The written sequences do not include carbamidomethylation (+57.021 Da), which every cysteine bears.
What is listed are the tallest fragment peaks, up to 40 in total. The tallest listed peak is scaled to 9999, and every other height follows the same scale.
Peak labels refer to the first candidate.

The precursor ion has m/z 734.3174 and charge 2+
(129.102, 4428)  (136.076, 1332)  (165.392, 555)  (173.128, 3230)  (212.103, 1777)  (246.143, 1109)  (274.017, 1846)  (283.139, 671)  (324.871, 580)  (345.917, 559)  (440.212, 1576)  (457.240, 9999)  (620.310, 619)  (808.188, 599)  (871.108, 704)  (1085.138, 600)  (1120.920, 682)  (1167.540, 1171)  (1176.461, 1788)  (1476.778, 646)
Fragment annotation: 1176.461 y9 | 129.102 y1-H2O | 136.076 immonium Y
Leading candidate: KYSYDENYEEK
Confidence: 0.60
Precursor neutral mass: 1466.620 Da

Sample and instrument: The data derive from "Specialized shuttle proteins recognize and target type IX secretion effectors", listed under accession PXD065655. Material from Flavobacterium johnsoniae was analysed. Sample details: strain: CJ1827 (streptomycin-resistant derivative of ATCC 17061); material: cell lysate; medium: Casitone Yeast Extract (CYE); extract: anti-GFP co-immunoprecipitation after DSSO cross-linking. Protease for the digest: trypsin. The experiment used Q Exactive Plus as its mass spectrometer. Multiply charged fragments may be listed at their singly charged m/z, since the data were charge-deconvoluted.